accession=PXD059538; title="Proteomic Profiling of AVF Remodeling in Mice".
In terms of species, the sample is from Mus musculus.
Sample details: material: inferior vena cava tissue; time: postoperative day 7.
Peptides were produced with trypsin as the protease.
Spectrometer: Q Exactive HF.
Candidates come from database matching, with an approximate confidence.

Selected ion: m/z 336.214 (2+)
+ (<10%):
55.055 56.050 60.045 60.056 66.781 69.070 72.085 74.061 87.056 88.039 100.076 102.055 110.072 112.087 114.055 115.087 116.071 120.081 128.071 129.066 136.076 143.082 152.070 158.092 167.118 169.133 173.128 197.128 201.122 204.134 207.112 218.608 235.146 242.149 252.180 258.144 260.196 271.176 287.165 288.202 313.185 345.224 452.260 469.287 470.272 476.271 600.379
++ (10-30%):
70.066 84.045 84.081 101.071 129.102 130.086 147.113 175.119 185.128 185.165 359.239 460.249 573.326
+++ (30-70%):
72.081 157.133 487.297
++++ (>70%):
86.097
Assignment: AIGAALR
Chance of being right: 0.98
Modified residues: none; Formula: C29H54N10O8; Neutral mass: 670.413 Da; Residues the ladder does not order: none
Annotation:
86.10,imm. L/I
101.07,int. GA-CO
112.09,imm. R-NH3
115.09,int. AA-CO
129.07,int. GA
143.08,int. AA
157.13,a2
158.09,y1-NH3
167.12,b2-H2O
175.12,y1
185.13,b2
242.15,b3
271.18,y2-NH3
288.20,y2
313.19,b4
359.24,y3
470.27,y5-NH3
487.30,y5
600.38,y6